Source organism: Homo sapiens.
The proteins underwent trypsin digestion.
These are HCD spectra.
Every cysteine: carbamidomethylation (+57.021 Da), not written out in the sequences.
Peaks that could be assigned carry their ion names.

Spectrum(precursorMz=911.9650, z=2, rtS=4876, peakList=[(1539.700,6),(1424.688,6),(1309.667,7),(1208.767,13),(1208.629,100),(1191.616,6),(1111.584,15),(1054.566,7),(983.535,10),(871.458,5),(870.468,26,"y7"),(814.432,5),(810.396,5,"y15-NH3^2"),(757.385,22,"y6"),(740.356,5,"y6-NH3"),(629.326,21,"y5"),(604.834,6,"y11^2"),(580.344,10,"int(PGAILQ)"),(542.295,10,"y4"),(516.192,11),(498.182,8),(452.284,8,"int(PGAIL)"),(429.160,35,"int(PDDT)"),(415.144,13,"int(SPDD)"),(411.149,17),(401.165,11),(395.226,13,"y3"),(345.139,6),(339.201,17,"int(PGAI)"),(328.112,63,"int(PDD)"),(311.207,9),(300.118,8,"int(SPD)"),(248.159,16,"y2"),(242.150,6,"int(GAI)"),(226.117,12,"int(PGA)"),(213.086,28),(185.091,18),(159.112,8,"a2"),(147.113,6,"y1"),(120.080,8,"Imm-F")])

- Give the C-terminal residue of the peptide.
  Lysine, i.e. K.

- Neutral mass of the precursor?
  A neutral mass of 1821.915 Da follows from (m/z − 1.00728) × 2.

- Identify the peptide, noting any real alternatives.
  VSPDDTPGAILQSFFTK
Match confidence: secure, 99%

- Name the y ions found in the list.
  y1, y2, y3, y4, y5, y6, y7 and y11.

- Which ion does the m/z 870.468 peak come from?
  What appears at m/z 870.468 is y7, namely the last 7 residues (LQSFFTK), charge 1+.

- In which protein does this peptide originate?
  Phosphatidylinositol 4,5-bisphosphate 3-kinase catalytic subunit gamma isoform (PIK3CG, P48736), residues 235 to 251.

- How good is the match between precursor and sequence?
  The mass error is +0.3 ppm, as the calculated m/z is 911.9647.